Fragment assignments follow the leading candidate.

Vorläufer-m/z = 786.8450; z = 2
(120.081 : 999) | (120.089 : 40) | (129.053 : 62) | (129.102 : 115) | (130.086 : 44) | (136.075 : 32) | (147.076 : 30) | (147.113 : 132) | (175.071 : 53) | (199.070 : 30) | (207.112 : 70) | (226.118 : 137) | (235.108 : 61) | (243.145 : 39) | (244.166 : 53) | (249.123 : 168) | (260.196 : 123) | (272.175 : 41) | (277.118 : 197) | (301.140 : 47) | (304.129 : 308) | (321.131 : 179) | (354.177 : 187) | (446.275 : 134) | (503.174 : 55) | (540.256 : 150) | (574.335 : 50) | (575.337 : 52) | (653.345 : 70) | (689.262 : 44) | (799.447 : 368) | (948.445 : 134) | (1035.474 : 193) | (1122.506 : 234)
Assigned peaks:
147.113 y1 +K
260.196 y2 +I
446.275 y3 +W
574.335 y4 +Q
799.447 y6 +PQ
948.445 y7 +C[+45.9877]
1035.474 y8 +S
1122.506 y9 +S
175.071 b2 +SS
129.102 y1-H2O
130.086 y1-NH3
304.129 b3-H2O
147.076 a2
207.112 internal SF-CO
226.118 internal PQ
235.108 internal SF
249.123 internal FE-CO
277.118 internal FE
354.177 internal PQQ
503.174 internal C[+45.9877]PQQ
540.256 internal PQQW
653.345 internal PQQWI
120.081 imm(F)
Peptide call: SSFESSC[+45.9877]PQQWIK, 0.99
Modifications: methylthio (MMTS) blocking on C7
Formula: C68H101N17O22S2
Error: +0.4 ppm
Matched intensity: 87%
Backbone bonds with an ion: 9 of 12
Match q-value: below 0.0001
Source protein: Cytochrome c oxidase assembly factor 6 homolog (COA6, Q5JTJ3)
Protein positions: 84-96
Neutral mass: 1571.675 Da
Residues whose order the peaks leave open: F3-E4, P8-Q9

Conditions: Source species: Homo sapiens. Experimental condition: material: nuclear extract of leukemia cells; extract: BRD4 immunopurification, on-bead digest. Digested with trypsin. Data were collected with HCD fragmentation on Q Exactive.